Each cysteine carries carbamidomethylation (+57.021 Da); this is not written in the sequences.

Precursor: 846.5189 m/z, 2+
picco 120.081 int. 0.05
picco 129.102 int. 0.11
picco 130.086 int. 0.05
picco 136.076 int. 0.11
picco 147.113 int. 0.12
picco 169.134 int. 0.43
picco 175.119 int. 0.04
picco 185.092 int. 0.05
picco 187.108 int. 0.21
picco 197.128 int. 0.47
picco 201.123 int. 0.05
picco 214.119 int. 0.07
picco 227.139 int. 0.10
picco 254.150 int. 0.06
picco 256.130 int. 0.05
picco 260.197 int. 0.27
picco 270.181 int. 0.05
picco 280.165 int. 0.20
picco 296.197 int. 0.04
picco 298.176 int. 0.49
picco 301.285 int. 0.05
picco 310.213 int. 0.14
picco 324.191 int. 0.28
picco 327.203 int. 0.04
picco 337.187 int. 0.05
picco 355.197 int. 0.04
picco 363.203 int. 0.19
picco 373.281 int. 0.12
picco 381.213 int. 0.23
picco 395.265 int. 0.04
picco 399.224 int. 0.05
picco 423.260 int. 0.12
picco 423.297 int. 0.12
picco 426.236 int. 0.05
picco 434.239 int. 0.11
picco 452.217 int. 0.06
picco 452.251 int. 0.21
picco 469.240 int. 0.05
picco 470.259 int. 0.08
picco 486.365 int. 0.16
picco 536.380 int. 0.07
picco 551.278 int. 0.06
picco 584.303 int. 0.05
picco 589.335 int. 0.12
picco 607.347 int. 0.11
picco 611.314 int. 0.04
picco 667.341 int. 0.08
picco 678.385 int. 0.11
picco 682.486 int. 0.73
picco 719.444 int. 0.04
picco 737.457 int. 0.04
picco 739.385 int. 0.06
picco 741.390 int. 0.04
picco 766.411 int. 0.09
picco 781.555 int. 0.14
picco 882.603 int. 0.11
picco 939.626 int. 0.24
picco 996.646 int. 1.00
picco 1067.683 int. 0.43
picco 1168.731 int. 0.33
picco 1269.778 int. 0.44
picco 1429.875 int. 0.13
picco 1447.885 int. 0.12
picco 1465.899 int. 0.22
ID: [Acetyl]-AIPVTTAGGTVPVLILK (almost certain)
Cleavages seen: 14 of 16 | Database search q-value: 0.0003 | Taxon: Candidatus Nitrosocaldus | Neutral mass: 1691.023 Da
Annotation:
y1-H2O 129.10
y1-NH3 130.09
y1 147.11
int(PV-CO) 169.13
int(PV) 197.13
int(VT) 201.12
b2 227.14
y2 260.20
int(PVT-H2O) 280.17
a3 296.20
int(PVT) 298.18
int(IPV) 310.21
b3 324.19
int(GTVP) 355.20
y3 373.28
a4 395.27
int(PVTT) 399.22
b4 423.26
int(PVLI) 423.30
int(PVTTA) 470.26
y4 486.37
int(PVLIL) 536.38
b6-H2O 607.35
b7-H2O 678.39
y6 682.49
y7 781.56
y8 882.60
y9 939.63
y10 996.65
y11 1067.68
y12 1168.73
y13 1269.78
y15-H2O 1447.89
y15 1465.90

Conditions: The biological source of the sample is Candidatus Nitrosocaldus cavascurensis. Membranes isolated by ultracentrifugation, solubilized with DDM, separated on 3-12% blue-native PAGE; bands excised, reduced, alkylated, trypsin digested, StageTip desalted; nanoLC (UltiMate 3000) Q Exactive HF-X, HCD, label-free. Conditions of this sample: material: cell membrane fraction; medium: freshwater medium with 1 mM ammonium chloride and 1 mM pyruvate; setting: bioreactor batch culture at 68 °C, pH 7.0; extract: n-dodecyl-beta-D-maltoside solubilized membrane proteins, blue-native PAGE gel bands. The digesting enzyme was trypsin. Peaks come from MaxQuant's processed lists, in which most multiply charged fragments are given as 1+.